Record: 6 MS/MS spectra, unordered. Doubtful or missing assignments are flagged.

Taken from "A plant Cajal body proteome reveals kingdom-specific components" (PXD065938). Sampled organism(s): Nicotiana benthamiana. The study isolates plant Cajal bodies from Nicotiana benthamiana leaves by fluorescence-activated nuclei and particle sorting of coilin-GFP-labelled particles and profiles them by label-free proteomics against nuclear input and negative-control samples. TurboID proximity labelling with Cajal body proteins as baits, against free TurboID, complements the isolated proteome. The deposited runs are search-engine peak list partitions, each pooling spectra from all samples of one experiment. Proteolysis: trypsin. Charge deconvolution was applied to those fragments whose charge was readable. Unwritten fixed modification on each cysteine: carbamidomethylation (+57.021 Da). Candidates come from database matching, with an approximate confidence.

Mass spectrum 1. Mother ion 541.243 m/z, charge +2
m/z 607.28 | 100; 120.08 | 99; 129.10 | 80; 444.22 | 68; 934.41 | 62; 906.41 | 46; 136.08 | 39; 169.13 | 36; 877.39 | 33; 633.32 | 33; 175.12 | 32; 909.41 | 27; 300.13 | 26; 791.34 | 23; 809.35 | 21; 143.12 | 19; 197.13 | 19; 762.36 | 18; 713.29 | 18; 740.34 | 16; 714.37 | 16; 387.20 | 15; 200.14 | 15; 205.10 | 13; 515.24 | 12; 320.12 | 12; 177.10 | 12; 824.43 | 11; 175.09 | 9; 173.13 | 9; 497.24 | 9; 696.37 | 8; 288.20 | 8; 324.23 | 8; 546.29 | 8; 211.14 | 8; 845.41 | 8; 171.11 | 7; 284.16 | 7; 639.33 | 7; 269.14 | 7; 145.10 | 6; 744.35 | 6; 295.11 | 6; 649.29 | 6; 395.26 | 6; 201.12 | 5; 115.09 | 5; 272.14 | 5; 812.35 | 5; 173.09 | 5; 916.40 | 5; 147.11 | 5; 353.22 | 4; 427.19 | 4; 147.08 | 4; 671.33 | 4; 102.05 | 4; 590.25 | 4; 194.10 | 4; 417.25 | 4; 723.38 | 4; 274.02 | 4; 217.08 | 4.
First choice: FGDESEQ[Deamidated]LR
Probability correct: 0.99
Chemical formula: C45H68N12O19
Cleavages seen: 8 of 8
Ions assigned:
y1: 175.12
y2: 288.20
y3: 417.25
y4: 546.29
y5: 633.32
y6: 762.36
y7: 877.39
y8: 934.41
b2: 205.10
b3: 320.12
y6-H2O: 744.35
y8-H2O: 916.40
a2: 177.10
imm(E): 102.05
imm(F): 120.08

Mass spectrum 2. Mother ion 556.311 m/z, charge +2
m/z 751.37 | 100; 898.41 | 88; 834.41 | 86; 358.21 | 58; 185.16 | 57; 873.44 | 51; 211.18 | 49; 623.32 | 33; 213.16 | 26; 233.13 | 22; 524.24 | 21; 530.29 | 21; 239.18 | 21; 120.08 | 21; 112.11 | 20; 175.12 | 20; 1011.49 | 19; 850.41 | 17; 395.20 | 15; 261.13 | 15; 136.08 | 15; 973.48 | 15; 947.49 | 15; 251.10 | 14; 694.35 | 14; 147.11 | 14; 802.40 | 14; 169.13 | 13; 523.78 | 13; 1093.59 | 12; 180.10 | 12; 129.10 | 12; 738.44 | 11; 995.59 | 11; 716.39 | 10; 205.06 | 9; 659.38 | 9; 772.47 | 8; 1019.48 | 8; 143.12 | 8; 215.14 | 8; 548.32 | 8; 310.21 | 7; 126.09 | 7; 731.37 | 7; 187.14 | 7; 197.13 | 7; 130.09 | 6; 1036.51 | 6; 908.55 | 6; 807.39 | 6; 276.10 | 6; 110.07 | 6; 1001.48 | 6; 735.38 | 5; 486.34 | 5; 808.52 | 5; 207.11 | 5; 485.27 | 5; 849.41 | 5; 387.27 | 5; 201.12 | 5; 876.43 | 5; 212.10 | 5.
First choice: [Delta:H(2)C(2)]-VLAASNPGTQK
Probability correct: 0.80
Other possibilities: something unlisted (confidence 0.20)
Ions assigned:
y1: 147.11
y5: 530.29
y7: 731.37
y8: 802.40
y9: 873.44
b1: 126.09
b2: 239.18
b3: 310.21
y1-H2O: 129.10
y1-NH3: 130.09
y3-H2O: 358.21
b10-H2O: 947.49
a2: 211.18

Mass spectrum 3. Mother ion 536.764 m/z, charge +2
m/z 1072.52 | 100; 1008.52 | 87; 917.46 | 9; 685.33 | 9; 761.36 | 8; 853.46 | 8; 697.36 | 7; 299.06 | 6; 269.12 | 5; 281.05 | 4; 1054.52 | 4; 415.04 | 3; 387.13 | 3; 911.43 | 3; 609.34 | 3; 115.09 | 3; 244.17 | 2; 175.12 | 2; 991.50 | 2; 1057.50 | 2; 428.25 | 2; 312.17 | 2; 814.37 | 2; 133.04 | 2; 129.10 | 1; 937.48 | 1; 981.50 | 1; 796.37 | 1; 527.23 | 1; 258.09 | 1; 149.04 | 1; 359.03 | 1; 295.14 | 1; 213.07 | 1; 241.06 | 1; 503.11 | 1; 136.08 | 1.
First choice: [Delta:H(2)C(2)]-ERPEVM[Oxidation]NR
Probability correct: 0.35
Other possibilities: something unlisted (confidence 0.65)
Ions assigned:
y1: 175.12
y6: 761.36
y7: 917.46
b2: 312.17
y6-CH4SO: 697.36
y7-CH4SO: 853.46
b2-NH3: 295.14
parent: 1072.52

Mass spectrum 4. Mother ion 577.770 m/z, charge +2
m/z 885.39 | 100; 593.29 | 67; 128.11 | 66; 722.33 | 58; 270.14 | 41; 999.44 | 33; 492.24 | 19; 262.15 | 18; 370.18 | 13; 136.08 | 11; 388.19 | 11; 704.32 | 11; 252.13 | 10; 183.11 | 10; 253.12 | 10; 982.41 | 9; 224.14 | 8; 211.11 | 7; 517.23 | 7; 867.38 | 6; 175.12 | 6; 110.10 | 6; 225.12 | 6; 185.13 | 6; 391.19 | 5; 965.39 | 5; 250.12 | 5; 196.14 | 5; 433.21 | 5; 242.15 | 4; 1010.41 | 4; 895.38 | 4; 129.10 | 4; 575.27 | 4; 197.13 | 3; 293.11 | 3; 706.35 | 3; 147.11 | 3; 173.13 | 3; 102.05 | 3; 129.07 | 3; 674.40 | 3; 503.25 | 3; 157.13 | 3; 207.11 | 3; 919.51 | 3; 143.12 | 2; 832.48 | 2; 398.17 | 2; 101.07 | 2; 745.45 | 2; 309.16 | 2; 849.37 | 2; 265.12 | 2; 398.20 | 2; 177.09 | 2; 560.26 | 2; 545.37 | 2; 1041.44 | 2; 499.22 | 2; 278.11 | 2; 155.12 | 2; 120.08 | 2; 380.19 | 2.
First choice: [Acetyl]-LNYETTESR
Probability correct: 0.70
Other possibilities: something unlisted (confidence 0.30)
Ions assigned:
y1: 175.12
y2: 262.15
y3: 391.19
y4: 492.24
y5: 593.29
y6: 722.33
y7: 885.39
y8: 999.44
b2: 270.14
b3: 433.21
y5-H2O: 575.27
y6-H2O: 704.32
y7-H2O: 867.38
y8-NH3: 982.41
b2-H2O: 252.13
b2-NH3: 253.12
a1: 128.11
a2: 242.15
NY-CO internal: 250.12
YE-CO internal: 265.12
NY internal: 278.11
YE internal: 293.11
imm(E): 102.05
imm(Y): 136.08

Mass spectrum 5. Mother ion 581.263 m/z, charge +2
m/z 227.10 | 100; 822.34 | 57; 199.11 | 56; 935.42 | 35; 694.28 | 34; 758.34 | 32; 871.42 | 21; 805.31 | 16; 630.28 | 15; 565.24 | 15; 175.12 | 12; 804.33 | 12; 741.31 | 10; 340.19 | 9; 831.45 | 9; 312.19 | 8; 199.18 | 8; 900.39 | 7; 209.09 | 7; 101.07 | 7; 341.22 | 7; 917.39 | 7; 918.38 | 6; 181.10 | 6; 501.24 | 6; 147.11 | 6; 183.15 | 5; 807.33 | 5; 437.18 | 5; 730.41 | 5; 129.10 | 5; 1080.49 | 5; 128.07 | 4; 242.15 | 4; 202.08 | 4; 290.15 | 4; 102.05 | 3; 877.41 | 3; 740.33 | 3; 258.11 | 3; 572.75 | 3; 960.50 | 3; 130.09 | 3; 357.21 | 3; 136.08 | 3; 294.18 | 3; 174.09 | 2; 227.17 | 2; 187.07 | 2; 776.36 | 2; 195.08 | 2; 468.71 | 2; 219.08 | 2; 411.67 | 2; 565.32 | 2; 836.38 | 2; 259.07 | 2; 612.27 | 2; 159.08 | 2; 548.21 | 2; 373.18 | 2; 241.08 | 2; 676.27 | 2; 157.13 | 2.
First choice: [Delta:H(2)C(2)]-EAIQEQM[Oxidation]DR
Probability correct: 0.85
Other possibilities: something unlisted (confidence 0.15)
Cleavages seen: 7 of 8
Ions assigned:
y1: 175.12
y2: 290.15
y3: 437.18
y4: 565.24
y5: 694.28
y6: 822.34
y6 2+: 411.67
y7: 935.42
b2: 227.10
b3: 340.19
y3-CH4SO: 373.18
y4-CH4SO: 501.24
y4-NH3: 548.21
y5-CH4SO: 630.28
y5-H2O: 676.27
y6-CH4SO: 758.34
y6-H2O: 804.33
y6-NH3: 805.31
y7-CH4SO: 871.42
b2-H2O: 209.09
a1: 128.07
a2: 199.11
a3: 312.19
parent-NH3 2+: 572.75
IQ internal: 242.15
QE internal: 258.11
imm(Q): 101.07
imm(E): 102.05

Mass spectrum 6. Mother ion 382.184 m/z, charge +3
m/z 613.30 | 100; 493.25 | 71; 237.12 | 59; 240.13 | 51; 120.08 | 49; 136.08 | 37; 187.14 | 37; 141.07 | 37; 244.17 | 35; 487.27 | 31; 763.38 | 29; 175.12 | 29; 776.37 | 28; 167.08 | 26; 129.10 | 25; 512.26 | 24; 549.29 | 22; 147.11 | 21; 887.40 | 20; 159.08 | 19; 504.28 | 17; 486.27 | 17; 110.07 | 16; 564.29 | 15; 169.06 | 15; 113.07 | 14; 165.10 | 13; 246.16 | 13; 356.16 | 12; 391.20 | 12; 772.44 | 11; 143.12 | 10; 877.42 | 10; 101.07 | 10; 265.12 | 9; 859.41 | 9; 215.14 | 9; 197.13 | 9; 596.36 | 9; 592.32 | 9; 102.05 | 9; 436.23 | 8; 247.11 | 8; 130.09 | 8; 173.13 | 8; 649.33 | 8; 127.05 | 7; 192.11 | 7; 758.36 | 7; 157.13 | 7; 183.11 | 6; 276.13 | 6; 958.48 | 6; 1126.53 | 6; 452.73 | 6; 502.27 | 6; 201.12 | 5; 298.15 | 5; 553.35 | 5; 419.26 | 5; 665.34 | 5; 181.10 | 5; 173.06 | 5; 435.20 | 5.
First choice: unassigned